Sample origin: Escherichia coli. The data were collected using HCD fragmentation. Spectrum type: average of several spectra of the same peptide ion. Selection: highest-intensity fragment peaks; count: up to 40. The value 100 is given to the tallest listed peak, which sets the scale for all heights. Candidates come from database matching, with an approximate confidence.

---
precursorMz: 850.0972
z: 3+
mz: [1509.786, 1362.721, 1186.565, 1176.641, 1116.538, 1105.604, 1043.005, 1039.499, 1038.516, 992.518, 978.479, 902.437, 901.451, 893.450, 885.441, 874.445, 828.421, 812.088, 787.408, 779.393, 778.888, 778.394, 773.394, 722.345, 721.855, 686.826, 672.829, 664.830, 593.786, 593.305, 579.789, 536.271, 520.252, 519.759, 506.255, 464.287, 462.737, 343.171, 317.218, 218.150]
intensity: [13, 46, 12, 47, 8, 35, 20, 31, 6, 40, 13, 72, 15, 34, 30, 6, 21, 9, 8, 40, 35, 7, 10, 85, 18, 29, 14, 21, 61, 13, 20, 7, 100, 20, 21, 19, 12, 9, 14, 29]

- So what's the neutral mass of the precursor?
  Neutral mass = 3 × (m/z − 1.00728) = 2547.270 Da.

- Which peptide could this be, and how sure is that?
  N[Deamidated]ARPGYLEHFWALVNWEFVAK
Confidence: 0.99

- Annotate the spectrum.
  - b9++, 520.252
- b12++, 722.345
- b8, 902.437
- b10++, 593.786
- y10, 1176.641
- y11, 1362.721
- y8, 992.518
- b13++ isotope, 779.393
- b13++, 778.888
- y9, 1105.604
- y7, 893.450
- b9, 1039.499
- b15++, 885.441
- y2, 218.150
- b11++, 686.826
- b14++, 828.421
- b17++, 1043.005
- y4, 464.287
- y3, 317.218
- b16++, 978.479
- y12, 1509.786
- b10, 1186.565
- b7, 773.394
- b3, 343.171
- b18++, 1116.538
- a8, 874.445

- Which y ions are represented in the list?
  y2, y3, y4, y7, y8, y9, y10, y11 and y12.

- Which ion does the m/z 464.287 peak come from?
  Ion: y4. m/z: 464.287. Corresponds to the last 4 residues (FVAK), charge 1+.

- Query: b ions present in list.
  b3, b7, b8, b9, b10, b11, b12, b13, b14, b15, b16, b17 and b18.

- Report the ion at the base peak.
  The peak at m/z 520.252 comes from b9++, that is, the first 9 residues (NARPGYLEH), charge 2+.